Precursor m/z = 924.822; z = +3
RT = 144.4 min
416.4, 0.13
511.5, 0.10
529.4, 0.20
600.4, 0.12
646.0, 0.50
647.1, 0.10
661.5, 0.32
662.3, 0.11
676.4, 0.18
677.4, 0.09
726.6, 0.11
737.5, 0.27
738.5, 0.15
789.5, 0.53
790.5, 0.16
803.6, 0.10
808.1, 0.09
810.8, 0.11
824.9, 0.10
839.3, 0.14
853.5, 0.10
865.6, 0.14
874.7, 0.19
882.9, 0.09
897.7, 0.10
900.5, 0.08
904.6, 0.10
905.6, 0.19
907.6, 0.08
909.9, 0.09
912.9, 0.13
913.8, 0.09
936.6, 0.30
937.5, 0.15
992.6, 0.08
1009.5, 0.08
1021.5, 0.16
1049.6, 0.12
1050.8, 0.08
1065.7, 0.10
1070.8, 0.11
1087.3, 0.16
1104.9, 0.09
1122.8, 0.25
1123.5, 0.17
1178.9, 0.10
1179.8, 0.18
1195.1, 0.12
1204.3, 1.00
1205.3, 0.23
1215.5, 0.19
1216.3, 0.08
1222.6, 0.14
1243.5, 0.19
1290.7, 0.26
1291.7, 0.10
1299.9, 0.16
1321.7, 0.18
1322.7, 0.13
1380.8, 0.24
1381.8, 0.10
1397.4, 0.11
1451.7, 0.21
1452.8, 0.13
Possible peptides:
  [TMT6plex]-DAIFIMTSNVASDEIAQHALQLR	99%
PTMs: a TMT 6/10/11-plex tag on the N-terminus
Formula: C118[13C]4H199N32[15N]O38S
Monoisotopic mass: 2771.4479 Da
Share of listed intensity explained: 49%
Cleavages seen: 12 of 22
Species: Homo sapiens
Peak identities: y4 529.4; y5 600.4; y6 737.5; y7 865.6; y8 936.6; y12 1380.8; y13 1451.7; y13²⁺ 726.6; y18²⁺ 992.6; b4 676.4; b5 789.5; b7 1021.5; b9 1222.6; b10 1321.7; b10²⁺ 661.5; b18²⁺ 1087.3; b22²⁺ 1299.9; b14-H2O²⁺ 853.5; b17-H2O²⁺ 1009.5; b22-H2O²⁺ 1290.7; y3 or b2 416.4; y20²⁺ or b19²⁺ 1122.8; b4+i 677.4; y6+i 738.5; b5+i 790.5; y8+i 937.5; b10+i 1322.7; y12+i 1381.8; y13+i 1452.8

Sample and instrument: The sample originates from Homo sapiens. The digestion used trypsin. Fragmentation was carried out by CID, with Orbitrap Fusion Lumos as the instrument. The fragment scans are low resolution (about ±0.5 m/z).